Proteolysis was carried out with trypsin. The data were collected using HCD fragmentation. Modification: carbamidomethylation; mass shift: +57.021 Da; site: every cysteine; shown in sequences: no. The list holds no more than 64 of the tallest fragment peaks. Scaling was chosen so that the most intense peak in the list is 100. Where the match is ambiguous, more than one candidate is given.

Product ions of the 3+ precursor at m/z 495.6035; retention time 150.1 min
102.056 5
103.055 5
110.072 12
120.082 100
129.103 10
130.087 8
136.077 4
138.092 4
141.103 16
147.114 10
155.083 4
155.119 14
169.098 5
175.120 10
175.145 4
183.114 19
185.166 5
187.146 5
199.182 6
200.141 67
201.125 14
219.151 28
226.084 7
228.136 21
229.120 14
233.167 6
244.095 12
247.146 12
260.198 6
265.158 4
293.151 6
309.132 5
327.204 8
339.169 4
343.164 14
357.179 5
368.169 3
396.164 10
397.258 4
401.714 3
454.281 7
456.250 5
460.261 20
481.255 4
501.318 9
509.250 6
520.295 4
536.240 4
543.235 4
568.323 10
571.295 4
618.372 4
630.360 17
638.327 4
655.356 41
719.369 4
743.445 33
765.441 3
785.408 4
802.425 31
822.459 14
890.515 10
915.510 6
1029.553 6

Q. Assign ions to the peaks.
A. 147.114: y(1), 260.198: y(2), 397.258: y(3), 454.281: y(4), 568.323: y(5), 655.356: y(6), 802.425: y(7), 401.714: y(7)(2+), 915.510: y(8), 1029.553: y(9), 228.136: b(2), 327.204: b(3), 456.250: b(4), 129.103: y(1)-H2O, 130.087: y(1)-NH3, 638.327: y(6)-NH3, 200.141: a(2), 201.125: int VE-CO, 226.084: int EN-H2O, 229.120: int VE, 244.095: int EN, 309.132: int NGH, 339.169: int ENL-H2O, 343.164: int VEN, 357.179: int ENL, 396.164: int SNGH, 102.056: imm(E), 110.072: imm(H), 120.082: imm(F)

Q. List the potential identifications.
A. NLVENLFSNGHIK
Estimated probability: 99%
Alternative assignments: none

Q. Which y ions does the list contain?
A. y1, y2, y3, y4, y5, y6, y7, y8 and y9.

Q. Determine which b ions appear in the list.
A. b2, b3 and b4.